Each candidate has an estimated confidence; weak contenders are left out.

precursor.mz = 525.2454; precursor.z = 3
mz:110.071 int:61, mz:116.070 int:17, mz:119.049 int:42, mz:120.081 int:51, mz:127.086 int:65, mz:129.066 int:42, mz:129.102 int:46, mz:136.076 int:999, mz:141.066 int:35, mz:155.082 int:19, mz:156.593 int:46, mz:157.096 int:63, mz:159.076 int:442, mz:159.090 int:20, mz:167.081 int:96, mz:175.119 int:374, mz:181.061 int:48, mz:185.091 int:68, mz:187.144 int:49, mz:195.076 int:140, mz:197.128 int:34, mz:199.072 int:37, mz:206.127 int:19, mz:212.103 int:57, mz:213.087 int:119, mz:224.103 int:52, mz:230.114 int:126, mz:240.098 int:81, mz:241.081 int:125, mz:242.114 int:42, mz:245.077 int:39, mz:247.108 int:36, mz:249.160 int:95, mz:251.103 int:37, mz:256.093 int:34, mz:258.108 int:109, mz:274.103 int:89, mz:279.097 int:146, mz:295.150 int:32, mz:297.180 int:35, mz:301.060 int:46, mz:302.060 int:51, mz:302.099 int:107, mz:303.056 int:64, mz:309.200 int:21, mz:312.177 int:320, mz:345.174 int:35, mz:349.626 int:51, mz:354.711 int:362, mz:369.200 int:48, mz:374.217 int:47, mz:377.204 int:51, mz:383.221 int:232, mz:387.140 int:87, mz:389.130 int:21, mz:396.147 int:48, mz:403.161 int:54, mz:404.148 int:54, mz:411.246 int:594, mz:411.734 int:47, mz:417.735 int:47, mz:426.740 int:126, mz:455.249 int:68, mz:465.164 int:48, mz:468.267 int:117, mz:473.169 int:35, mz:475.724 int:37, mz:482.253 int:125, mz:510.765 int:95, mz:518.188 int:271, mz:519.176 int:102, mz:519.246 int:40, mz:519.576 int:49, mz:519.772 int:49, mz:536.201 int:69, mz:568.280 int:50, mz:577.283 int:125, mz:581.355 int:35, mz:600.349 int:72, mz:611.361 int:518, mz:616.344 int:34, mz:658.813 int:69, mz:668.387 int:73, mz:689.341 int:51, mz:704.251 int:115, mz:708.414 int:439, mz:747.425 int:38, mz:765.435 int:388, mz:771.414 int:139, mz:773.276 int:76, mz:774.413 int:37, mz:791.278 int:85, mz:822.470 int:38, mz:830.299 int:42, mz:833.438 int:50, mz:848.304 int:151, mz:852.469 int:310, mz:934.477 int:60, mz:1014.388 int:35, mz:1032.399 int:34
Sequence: QEYDE[+57.0215]SGPSIVHR
ID confidence: 75%
Alternative assignments: -
Measured neutral mass: 1572.714 Da
Peaks accounted for:
110.071,imm(H)
127.086,int. GP-CO
136.076,imm(Y)
155.082,int. GP
156.593,y2++
157.096,int. PS-CO
167.081,int. PS-H2O
175.119,y1
185.091,int. PS
206.127,y3++
224.103,int. SGP-H2O
230.114,a2
240.098,b2-H2O
241.081,b2-NH3
242.114,int. SGP
251.103,int. YD-CO
256.093,int. E[+57.0215]S-H2O
258.108,b2
274.103,int. E[+57.0215]S
279.097,int. YD
295.150,y2-NH3
297.180,y5-H2O++
302.099,int. DE[+57.0215]
312.177,y2
354.711,y6++
374.217,y7-H2O++
383.221,y7++
389.130,int. DE[+57.0215]S
403.161,b3-H2O
404.148,b3-NH3
411.246,y3
417.735,y8-H2O++
426.740,y8++
465.164,int. YDE[+57.0215]
510.765,y9-H2O++
518.188,b4-H2O
519.176,b4-NH3
519.246,precursor-H2O+++
519.576,precursor-H2O+++ M+1
519.772,y9++
536.201,b4
568.280,y10-H2O++
577.283,y10++
611.361,y5
658.813,y11++
704.251,b5-H2O
708.414,y6
747.425,y7-H2O
765.435,y7
791.278,b6-H2O
848.304,b7-H2O
852.469,y8
1032.399,b9-H2O

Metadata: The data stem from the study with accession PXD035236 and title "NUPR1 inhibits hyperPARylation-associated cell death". The sample material stems from Homo sapiens. Conditions of this sample: strain: MiaPaCa-2; material: cell lysate immunoprecipitate; genotype: GFP-NUPR1 overexpression; treatment: control (complete DMEM); time: 24 h; extract: anti-GFP immunoprecipitation (GFP-Trap). Proteins were proteolysed with trypsin. Instrument used: Q Exactive Plus. Fragmentation used: HCD.